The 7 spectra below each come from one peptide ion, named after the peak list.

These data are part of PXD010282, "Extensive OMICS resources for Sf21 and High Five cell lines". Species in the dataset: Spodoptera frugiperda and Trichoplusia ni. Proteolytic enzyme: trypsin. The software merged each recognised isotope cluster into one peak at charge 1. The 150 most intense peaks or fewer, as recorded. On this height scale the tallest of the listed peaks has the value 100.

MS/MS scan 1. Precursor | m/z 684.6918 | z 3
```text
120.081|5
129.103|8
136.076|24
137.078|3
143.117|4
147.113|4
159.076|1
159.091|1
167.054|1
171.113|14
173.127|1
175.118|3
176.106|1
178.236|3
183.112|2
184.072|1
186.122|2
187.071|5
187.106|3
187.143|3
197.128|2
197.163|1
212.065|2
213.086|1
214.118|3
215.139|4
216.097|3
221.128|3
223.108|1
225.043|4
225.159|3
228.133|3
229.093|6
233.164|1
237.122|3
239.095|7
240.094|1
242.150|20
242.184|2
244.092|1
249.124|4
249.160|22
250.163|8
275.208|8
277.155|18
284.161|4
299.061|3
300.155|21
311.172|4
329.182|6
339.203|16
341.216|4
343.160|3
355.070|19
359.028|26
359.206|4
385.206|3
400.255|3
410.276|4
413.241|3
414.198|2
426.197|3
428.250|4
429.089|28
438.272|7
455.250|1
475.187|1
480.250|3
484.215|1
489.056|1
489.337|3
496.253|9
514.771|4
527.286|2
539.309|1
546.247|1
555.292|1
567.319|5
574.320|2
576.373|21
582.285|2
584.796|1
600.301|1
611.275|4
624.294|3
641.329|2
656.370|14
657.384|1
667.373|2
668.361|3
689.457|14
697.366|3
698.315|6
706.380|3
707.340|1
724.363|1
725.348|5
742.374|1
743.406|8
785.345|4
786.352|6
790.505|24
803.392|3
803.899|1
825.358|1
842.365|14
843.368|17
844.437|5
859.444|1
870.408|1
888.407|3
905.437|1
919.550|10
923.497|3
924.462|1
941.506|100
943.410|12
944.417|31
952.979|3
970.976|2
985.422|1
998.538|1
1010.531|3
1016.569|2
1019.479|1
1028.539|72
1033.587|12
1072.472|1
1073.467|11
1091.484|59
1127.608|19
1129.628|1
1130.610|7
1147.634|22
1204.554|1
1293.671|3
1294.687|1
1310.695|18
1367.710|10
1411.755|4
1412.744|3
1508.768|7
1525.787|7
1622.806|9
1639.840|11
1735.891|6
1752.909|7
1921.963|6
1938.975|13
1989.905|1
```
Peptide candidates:
  LGELNNTYNNETISTLKK (prob. 99%)
Assignments: 129.103 y_1-18 | 136.076 Y immonium | 137.078 Y immonium+i | 143.117 a_2 | 147.113 y_1 | 171.113 b_2 | 275.208 y_2 | 300.155 b_3 | 413.241 b_4 | 414.198 internal-GELN | 489.337 y_4 | 527.286 b_5 | 574.320 y_10^2 | 576.373 y_5 | 624.294 b_6-17 | 641.329 b_6 | 689.457 y_6 | 697.366 y_12-18^2 | 706.380 y_12^2 | 724.363 b_7-18 | 725.348 b_7-17 | 742.374 b_7 | 790.505 y_7 | 888.407 b_8-17 | 905.437 b_8 | 919.550 y_8 | 1016.569 y_9-17 | 1019.479 b_9 | 1033.587 y_9 | 1129.628 y_10-18 | 1130.610 y_10-17 | 1147.634 y_10 | 1293.671 y_11-17 | 1310.695 y_11 | 1411.755 y_12 | 1508.768 y_13-17 | 1525.787 y_13 | 1622.806 y_14-17 | 1639.840 y_14 | 1735.891 y_15-17 | 1752.909 y_15 | 1921.963 y_17-17 | 1938.975 y_17

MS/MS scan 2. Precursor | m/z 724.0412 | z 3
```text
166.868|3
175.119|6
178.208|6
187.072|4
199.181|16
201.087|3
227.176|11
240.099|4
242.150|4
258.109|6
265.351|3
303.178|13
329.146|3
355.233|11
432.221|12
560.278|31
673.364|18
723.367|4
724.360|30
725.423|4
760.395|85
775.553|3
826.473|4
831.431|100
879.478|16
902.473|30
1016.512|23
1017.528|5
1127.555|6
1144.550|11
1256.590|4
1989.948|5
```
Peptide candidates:
  LLQAEGLTAEQNAASLQEQR (prob. 99%)
Assignments: 175.119 y_1 | 187.072 internal-EG | 199.181 a_2 | 201.087 internal-AE | 227.176 b_2 | 240.099 internal-EQ-18 | 242.150 internal-LQ | 258.109 internal-EQ | 303.178 y_2 | 329.146 internal-QAE | 355.233 b_3 | 432.221 y_3 | 560.278 y_4 | 673.364 y_5 | 760.395 y_6 | 826.473 b_8 | 831.431 y_7 | 902.473 y_8 | 1016.512 y_9 | 1127.555 y_10-17 | 1256.590 y_11-17

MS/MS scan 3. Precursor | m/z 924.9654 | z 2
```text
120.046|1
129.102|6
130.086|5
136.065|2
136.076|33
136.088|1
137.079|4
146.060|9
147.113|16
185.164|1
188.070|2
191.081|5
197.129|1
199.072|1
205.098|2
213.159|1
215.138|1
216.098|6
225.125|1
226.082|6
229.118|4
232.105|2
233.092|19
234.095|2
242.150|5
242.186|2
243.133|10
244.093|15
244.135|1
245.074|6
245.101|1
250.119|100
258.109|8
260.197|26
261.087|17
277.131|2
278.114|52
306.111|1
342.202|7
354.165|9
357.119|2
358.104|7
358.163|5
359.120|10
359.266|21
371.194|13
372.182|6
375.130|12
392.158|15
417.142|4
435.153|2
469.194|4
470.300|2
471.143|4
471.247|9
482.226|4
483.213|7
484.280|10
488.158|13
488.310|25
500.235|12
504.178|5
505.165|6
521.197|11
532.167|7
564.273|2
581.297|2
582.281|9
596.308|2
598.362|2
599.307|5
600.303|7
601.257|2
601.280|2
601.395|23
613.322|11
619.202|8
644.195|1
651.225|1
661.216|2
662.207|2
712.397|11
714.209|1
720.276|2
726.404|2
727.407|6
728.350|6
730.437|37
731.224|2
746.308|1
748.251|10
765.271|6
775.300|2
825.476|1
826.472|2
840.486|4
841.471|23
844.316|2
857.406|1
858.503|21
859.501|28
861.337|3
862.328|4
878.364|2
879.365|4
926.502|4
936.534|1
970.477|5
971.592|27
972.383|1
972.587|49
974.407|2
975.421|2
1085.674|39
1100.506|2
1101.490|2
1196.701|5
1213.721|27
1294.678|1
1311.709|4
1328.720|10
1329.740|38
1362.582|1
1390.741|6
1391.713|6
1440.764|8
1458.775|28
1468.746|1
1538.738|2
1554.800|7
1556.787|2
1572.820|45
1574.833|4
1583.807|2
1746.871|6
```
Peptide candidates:
  NYNEDELLQELEVLK (prob. 99%)
Assignments: 129.102 y_1-18 | 130.086 y_1-17 | 136.076 Y immonium | 137.079 Y immonium+i | 147.113 y_1 | 185.164 internal-VL-28 | 213.159 internal-VL | 215.138 internal-EL-28 | 216.098 internal-NE-28 | 225.125 internal-EL-18 | 226.082 internal-NE-18 | 229.118 internal-EV | 242.150 internal-LQ | 242.186 y_2-18 | 243.133 internal-EL | 244.093 internal-NE | 244.135 internal-EL+i | 250.119 a_2 | 258.109 internal-QE | 260.197 y_2 | 261.087 b_2-17 | 278.114 b_2 | 342.202 internal-LEV | 358.163 internal-DEL | 359.120 internal-NED | 359.266 y_3 | 371.194 internal-LQE | 375.130 b_3-17 | 392.158 b_3 | 470.300 y_4-18 | 471.247 internal-DELL | 484.280 internal-ELLQ | 488.310 y_4 | 500.235 internal-QELE | 504.178 b_4-17 | 521.197 b_4 | 601.395 y_5 | 619.202 b_5-17 | 730.437 y_6 | 748.251 b_6-17 | 765.271 b_6 | 840.486 y_7-18 | 841.471 y_7-17 | 858.503 y_7 | 861.337 b_7-17 | 878.364 b_7 | 971.592 y_8 | 974.407 b_8-17 | 1101.490 b_9-18 | 1213.721 y_10 | 1311.709 y_11-17 | 1328.720 y_11 | 1440.764 y_12-17 | 1554.800 y_13-17

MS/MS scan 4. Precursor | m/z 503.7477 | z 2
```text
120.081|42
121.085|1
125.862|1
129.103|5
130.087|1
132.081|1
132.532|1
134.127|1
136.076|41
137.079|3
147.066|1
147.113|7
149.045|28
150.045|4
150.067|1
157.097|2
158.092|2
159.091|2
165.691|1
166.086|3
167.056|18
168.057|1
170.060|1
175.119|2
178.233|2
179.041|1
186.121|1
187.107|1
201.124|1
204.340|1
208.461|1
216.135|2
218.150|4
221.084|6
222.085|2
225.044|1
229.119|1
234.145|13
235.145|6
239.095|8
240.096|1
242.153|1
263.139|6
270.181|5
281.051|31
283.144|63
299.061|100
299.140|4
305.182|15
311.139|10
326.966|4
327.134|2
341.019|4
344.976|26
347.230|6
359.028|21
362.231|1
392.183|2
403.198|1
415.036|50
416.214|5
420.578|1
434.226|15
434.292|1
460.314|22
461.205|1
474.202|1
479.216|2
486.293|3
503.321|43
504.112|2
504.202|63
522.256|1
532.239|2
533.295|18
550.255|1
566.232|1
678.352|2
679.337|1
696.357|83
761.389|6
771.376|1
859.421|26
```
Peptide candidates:
  FYYVESAK (prob. 99%)
Assignments: 120.081 F immonium | 121.085 F immonium+i | 129.103 y_1-18 | 130.087 y_1-17 | 136.076 Y immonium | 137.079 Y immonium+i | 147.113 y_1 | 201.124 y_2-17 | 218.150 y_2 | 229.119 internal-VE | 235.145 internal-YV-28 | 263.139 internal-YV | 283.144 a_2 | 299.140 internal-YY-28 | 305.182 y_3 | 311.139 b_2 | 327.134 internal-YY | 392.183 internal-YVE | 416.214 y_4-18 | 434.226 y_4 | 474.202 b_3 | 479.216 internal-YVES | 533.295 y_5 | 678.352 y_6-18 | 679.337 y_6-17 | 696.357 y_6 | 859.421 y_7

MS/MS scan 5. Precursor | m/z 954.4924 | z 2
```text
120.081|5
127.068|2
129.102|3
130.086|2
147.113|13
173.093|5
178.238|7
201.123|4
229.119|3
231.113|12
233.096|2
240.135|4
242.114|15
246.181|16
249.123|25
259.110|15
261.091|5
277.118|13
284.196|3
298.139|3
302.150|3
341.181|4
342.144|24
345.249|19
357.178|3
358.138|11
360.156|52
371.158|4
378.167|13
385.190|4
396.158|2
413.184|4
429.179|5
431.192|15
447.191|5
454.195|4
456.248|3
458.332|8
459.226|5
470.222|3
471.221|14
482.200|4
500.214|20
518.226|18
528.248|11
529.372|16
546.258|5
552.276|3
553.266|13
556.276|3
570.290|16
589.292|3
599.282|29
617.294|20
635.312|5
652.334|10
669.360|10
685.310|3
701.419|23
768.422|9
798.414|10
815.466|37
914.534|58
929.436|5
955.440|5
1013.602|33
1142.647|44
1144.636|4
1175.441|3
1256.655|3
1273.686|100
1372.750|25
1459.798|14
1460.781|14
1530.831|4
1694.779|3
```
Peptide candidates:
  EFTASVMEVVNGDALVVK (prob. 99%)
Assignments: 120.081 F immonium | 129.102 y_1-18 | 130.086 y_1-17 | 147.113 y_1 | 173.093 internal-TA | 201.123 internal-EV-28 | 229.119 internal-EV | 233.096 internal-ME-28 | 246.181 y_2 | 249.123 a_2 | 259.110 b_2-18 | 261.091 internal-ME | 277.118 b_2 | 284.196 internal-ALV | 345.249 y_3 | 357.178 internal-GDAL | 358.138 internal-NGDA | 360.156 b_3-18 | 378.167 b_3 | 431.192 b_4-18 | 447.191 internal-SVME | 458.332 y_4 | 459.226 internal-VMEV | 518.226 b_5-18 | 529.372 y_5 | 617.294 b_6-18 | 635.312 b_6 | 701.419 y_7 | 815.466 y_8 | 914.534 y_9 | 1013.602 y_10 | 1142.647 y_11 | 1256.655 y_12-17 | 1273.686 y_12 | 1372.750 y_13 | 1459.798 y_14 | 1530.831 y_15

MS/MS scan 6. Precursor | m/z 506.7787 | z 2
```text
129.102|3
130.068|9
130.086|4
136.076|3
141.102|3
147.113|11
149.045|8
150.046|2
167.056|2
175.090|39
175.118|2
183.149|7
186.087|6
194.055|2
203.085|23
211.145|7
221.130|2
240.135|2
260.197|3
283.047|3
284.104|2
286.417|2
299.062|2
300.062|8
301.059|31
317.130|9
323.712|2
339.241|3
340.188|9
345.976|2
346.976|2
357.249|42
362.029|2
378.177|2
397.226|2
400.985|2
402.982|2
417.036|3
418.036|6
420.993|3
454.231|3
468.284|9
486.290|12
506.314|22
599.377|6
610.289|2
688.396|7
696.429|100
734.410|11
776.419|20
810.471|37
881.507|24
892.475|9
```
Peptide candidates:
  MANPLEPIK (prob. 99%)
Assignments: 129.102 y_1-18 | 130.086 y_1-17 | 147.113 y_1 | 175.090 a_2 | 183.149 internal-PL-28 | 186.087 internal-AN | 203.085 b_2 | 211.145 internal-PL | 260.197 y_2 | 317.130 b_3 | 339.241 y_3-18 | 340.188 internal-PLE | 357.249 y_3 | 397.226 y_7-17^2 | 454.231 internal-NPLE | 468.284 y_4-18 | 486.290 y_4 | 599.377 y_5 | 696.429 y_6 | 810.471 y_7 | 881.507 y_8

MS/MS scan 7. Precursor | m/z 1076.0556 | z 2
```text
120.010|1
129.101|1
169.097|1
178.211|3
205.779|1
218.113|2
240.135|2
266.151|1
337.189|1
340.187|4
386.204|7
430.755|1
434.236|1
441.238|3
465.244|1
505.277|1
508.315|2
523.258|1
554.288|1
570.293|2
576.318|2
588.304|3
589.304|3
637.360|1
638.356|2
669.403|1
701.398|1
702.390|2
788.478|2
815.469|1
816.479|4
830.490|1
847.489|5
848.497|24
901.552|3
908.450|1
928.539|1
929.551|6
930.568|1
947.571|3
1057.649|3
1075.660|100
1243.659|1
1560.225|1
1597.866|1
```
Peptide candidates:
  APPAPAAPLSTPATPEAGPAPAAQ (prob. 90%)
Assignments: 169.097 b_2 | 218.113 y_2 | 266.151 b_3 | 337.189 b_4 | 386.204 y_4 | 434.236 b_5 | 505.277 b_6 | 554.288 y_6 | 576.318 b_7 | 908.450 y_10 | 1243.659 b_14